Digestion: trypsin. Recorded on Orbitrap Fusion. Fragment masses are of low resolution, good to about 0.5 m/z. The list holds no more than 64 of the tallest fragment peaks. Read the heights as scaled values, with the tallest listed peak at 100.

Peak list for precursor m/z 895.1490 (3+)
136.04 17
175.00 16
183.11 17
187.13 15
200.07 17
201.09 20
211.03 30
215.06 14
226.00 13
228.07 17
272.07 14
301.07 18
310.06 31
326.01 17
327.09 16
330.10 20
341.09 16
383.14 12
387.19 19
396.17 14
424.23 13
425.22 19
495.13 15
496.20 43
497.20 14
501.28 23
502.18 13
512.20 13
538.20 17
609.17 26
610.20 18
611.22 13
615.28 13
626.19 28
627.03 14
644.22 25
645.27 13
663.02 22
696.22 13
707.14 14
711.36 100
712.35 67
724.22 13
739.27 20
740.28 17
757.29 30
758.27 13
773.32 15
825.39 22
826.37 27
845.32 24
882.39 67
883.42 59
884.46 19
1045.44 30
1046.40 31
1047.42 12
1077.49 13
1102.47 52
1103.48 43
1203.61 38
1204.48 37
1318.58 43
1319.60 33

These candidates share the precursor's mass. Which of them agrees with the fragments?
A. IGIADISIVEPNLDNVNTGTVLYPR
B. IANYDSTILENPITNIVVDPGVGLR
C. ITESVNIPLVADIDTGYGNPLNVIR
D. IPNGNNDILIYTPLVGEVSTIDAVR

Candidate C, ITESVNIPLVADIDTGYGNPLNVIR.

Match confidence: high
Ion assignments: immonium Y = 136.04, y1 = 175.00, a2 = 187.13, b2 = 215.06, b3-18 = 326.01, y3 = 387.19, y4 = 501.28, b5-18 = 512.20, b6-18 = 626.19, b6 = 644.22, b6 M+1 = 645.27, y6 = 711.36, b7-18 = 739.27, b7 = 757.29, b7 M+1 = 758.27, y7 = 825.39, a8 = 826.37, y8 = 882.39, y9 = 1045.44, y20^2+ = 1077.49, y10 = 1102.47, y10 M+1 = 1103.48, y11 = 1203.61, y11 M+1 = 1204.48, y12 = 1318.58, y12 M+1 = 1319.60